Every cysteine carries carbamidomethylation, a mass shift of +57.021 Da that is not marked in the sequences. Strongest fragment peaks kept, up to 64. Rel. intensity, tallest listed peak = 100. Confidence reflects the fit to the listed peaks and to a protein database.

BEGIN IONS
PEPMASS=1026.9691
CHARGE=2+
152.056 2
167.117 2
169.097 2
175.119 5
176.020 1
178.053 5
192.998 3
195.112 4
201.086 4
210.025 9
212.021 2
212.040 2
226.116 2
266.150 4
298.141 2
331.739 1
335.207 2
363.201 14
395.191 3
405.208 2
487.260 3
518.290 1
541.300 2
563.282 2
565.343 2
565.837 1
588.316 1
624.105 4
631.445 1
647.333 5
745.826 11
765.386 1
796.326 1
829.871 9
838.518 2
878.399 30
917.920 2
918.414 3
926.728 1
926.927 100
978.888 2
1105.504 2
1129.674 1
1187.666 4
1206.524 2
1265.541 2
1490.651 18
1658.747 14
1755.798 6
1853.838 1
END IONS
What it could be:
1) AEPPPAPQCSQQDELTER: 99%
Modifications: only the fixed ones
Chemical formula: C84H133N25O33S
Error: +0.9 ppm
Intensity explained: 81%
Order not fixed by the main ion series: A1-E2, P5-A6, P7-Q8, S10-D13, T16-E17
Annotated peaks:
175.119 y1
405.208 y3
518.290 y4
647.333 y5
1105.504 y9
1265.541 y10
1490.651 y12
745.826 y12++
1658.747 y14
829.871 y14++
1755.798 y15
878.399 y15++
926.927 y16++
201.086 b2
298.141 b3
395.191 b4
563.282 b6
917.920 y16-H2O++
918.414 y16-NH3++
167.117 int PP-CO
169.097 int PA
195.112 int PP
226.116 int PQ
266.150 int PPA
363.201 int PPPA
588.316 int PPPAPQ

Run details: Sample from Mus musculus. Conditions of this sample: strain: E14TG2a embryonic stem cells; material: nuclear extract; genotype: control (no tagged E2F6); treatment: anti-HA immunoprecipitation. Data acquired on Q Exactive Plus.